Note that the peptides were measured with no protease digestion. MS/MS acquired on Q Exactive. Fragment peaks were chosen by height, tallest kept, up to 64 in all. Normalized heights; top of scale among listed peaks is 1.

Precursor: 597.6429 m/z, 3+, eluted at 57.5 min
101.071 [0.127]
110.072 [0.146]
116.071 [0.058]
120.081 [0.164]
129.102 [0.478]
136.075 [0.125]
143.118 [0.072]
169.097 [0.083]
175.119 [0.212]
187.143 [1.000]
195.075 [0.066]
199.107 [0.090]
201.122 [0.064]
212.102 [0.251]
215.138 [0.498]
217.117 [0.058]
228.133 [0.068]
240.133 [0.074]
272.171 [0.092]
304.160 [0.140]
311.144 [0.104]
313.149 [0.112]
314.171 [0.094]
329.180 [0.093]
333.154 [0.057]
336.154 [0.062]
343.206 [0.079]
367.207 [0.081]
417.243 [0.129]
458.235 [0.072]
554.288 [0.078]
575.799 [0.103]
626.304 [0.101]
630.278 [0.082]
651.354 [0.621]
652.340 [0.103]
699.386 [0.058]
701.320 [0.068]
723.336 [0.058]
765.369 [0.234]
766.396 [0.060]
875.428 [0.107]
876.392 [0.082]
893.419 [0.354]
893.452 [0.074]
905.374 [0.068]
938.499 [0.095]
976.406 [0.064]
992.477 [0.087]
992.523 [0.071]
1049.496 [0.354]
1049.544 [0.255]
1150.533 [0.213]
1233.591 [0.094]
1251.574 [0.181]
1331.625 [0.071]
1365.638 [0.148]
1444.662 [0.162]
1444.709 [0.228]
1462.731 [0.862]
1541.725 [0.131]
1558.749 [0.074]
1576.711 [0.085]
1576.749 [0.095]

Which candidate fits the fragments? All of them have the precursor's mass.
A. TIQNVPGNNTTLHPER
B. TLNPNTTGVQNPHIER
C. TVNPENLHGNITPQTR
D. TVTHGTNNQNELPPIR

Best fit: B
Per candidate, the matched b and y ions number 4 for A, 11 for B, 2 for C and 2 for D.

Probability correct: 99%
Assigned peaks:
101.071 → immonium Q
110.072 → immonium H
175.119 → y1
187.143 → a2
212.102 → internal NP
215.138 → b2
228.133 → internal LN
304.160 → y2
313.149 → internal PNT
329.180 → b3
417.243 → y3
575.799 → y10^2
651.354 → y5
893.452 → y7
992.523 → y8
1049.544 → y9
1462.731 → y13